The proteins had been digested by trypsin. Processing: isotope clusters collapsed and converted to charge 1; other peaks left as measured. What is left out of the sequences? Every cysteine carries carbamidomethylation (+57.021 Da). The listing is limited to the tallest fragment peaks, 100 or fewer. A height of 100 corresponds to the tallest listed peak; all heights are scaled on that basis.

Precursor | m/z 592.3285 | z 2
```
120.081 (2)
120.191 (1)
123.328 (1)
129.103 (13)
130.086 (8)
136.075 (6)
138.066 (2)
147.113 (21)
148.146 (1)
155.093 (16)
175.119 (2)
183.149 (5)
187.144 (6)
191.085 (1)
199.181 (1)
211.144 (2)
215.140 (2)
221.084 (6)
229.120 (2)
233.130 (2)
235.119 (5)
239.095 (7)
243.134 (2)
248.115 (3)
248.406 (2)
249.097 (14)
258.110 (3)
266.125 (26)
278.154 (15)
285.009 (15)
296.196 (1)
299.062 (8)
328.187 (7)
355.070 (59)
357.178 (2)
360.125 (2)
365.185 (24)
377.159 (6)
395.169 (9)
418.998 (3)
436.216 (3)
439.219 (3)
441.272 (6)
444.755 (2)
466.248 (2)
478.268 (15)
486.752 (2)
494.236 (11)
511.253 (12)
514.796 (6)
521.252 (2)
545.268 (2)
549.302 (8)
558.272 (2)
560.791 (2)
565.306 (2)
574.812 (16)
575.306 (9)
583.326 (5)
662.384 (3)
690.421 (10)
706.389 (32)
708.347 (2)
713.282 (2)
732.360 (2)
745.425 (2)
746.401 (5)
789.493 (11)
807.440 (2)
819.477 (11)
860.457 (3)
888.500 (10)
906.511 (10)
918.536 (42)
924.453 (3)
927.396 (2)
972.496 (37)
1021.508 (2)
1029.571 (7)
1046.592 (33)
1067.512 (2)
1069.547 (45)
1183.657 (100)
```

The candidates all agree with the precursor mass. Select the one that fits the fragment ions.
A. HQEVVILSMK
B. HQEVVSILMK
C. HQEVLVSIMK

Answer: A, HQEVVILSMK. Count the b and y ions that match: 14 for A, 10 for B and 12 for C.

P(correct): 0.99
Interpreted peaks: 129.103 [y1-H2O] | 130.086 [y1-NH3] | 147.113 [y1] | 229.120 [int EV] | 248.115 [b2-H2O] | 249.097 [b2-NH3] | 258.110 [int QE] | 266.125 [b2] | 278.154 [y2] | 328.187 [int EVV] | 357.178 [int QEV] | 365.185 [y3] | 377.159 [b3-H2O] | 395.169 [b3] | 441.272 [int EVVI] | 444.755 [b8-H2O++] | 478.268 [y4] | 494.236 [b4] | 514.796 [y9-H2O++] | 583.326 [precursor-H2O++] | 690.421 [y6] | 706.389 [b6] | 789.493 [y7] | 819.477 [b7] | 888.500 [b8-H2O] | 906.511 [b8] | 918.536 [y8] | 1029.571 [y9-NH3] | 1046.592 [y9] | 1183.657 [precursor]